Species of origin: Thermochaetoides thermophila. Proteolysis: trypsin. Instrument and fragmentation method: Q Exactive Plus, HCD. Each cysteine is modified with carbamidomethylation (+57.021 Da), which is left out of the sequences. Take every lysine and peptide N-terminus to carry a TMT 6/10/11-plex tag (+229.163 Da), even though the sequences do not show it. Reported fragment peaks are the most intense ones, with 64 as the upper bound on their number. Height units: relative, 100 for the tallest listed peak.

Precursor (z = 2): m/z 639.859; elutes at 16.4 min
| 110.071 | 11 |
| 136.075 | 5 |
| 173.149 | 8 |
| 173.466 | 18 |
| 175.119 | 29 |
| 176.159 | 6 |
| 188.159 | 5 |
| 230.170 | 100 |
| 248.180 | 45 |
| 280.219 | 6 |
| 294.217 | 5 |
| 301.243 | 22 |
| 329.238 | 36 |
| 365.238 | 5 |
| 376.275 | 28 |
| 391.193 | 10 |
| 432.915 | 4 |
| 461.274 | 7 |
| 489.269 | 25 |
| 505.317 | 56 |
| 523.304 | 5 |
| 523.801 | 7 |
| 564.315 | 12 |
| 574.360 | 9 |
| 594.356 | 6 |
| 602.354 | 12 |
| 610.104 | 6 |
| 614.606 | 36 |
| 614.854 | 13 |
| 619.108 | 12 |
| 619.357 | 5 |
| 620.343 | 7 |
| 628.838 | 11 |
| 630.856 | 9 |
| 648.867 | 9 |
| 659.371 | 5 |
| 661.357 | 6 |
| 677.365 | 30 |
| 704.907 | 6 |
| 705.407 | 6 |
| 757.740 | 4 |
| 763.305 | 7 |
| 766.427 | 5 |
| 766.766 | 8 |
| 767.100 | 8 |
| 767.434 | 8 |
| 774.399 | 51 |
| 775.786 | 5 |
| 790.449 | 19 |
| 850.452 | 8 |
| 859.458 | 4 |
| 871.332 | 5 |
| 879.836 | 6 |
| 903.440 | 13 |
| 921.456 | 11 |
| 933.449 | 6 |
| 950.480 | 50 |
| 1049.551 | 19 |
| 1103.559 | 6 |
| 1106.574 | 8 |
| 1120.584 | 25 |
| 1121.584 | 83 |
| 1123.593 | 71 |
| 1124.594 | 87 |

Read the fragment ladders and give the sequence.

The precursor appears at m/z 639.859 with charge 2+; its neutral mass is 1277.703 Da.

Start at 19.018 (water plus a proton) and follow the y series from the C-terminus:
y1 376.275: +357.257 = K(+229.16)
y2 505.317: +129.042 = E
y3 620.343: +115.026 = D
y4 677.365: +57.022 = G
y5 790.449: +113.084 = L/I
y6 950.480: +160.031 = C(+57.02)
Spacing between the final y ion and MH+: 328.23 = V with the terminal +229.16

From a start of one proton (1.007), the b ions read from the N-terminal end:
b1 329.238: +328.231 = V with the terminal +229.16
b2 489.269: +160.031 = C(+57.02)
b3 602.354: +113.085 = L/I
b4 659.371: +57.017 = G
b5 774.399: +115.028 = D
b6 903.440: +129.041 = E
MH+ - H2O - last b ion: 357.26 = K(+229.16)

The spectrum matches VCLGDEK, whose calculated mass is 1277.706 Da. The masses do not tell L from I, so that choice is not read from the ladders.

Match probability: 0.99
Fragment annotation: 230.170 whole tag | 301.243 a1 | 329.238 b1 | 376.275 y1 | 461.274 a2 | 489.269 b2 | 505.317 y2 | 574.360 a3 | 602.354 b3 | 620.343 y3 | 630.856 precursor-H2O++ | 659.371 b4 | 677.365 y4 | 774.399 b5 | 790.449 y5 | 903.440 b6 | 933.449 y6-NH3 | 950.480 y6